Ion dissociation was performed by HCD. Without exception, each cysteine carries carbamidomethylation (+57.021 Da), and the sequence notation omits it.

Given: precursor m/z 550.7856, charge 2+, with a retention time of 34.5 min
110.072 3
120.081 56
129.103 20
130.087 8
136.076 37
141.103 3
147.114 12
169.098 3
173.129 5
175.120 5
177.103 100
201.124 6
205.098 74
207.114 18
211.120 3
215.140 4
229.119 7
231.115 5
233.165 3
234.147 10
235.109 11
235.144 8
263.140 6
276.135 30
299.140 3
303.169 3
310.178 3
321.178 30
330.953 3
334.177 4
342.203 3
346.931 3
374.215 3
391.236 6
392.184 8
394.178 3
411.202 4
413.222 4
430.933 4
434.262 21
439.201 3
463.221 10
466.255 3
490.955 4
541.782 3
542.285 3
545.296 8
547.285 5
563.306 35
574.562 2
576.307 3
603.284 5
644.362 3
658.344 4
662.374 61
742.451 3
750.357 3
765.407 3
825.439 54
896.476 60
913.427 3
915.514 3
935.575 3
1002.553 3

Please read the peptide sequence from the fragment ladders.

The precursor is at m/z 550.7856, its charge is 2+, and its neutral mass is 1099.557 Da.

y-ion series, C-terminus onward, starting at 19.018 (water plus a proton):
y1 147.114: +128.096 = K
y2 234.147: +87.033 = S
y3 321.178: +87.031 = S
y4 434.262: +113.084 = L/I
y5 563.306: +129.044 = E
y6 662.374: +99.068 = V
y7 825.439: +163.065 = Y
y8 896.476: +71.037 = A
MH+ minus the last y ion: 204.09 = a gap that may be F + G (this step gives no order)

The b ladder begins at 1.007 (a proton) and is read from the N-terminus:
b2 205.098: +204.091 = a gap that may be F + G (this step gives no order)
b3 276.135: +71.037 = A
b4 439.201: +163.066 = Y

The steps fix <204.091>AYVELSSK, where a mass stands for residues that they leave open. Read L as L or I.

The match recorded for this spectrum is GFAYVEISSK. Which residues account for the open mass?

204.091: GF, 204.090 by calculation
Calculated mass 1099.555 Da; observed 1099.557 Da.

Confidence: near certain
Peak labels: 177.10 a2, 205.10 b2, 662.37 y6, 896.48 y8, 120.08 imm. F, 825.44 y7, 136.08 imm. Y, 563.31 y5, 321.18 y3, 276.14 b3, 434.26 y4, 129.10 y1-18, 207.11 int(AY-28), 147.11 y1, 235.11 int(AY), 234.15 y2, 463.22 int(AYVE), 235.14 int(YV-28), 392.18 int(YVE), 130.09 y1-17, 545.30 y5-18, 229.12 int(VE), 201.12 int(IS), 263.14 int(YV), 173.13 int(IS-28), 334.18 int(AYV), 413.22 y7^2, 411.20 a4, 542.29 precursor-18^2 iso1, 541.78 precursor-18^2, 342.20 int(VEI), 644.36 y6-18, 439.20 b4, 303.17 y3-18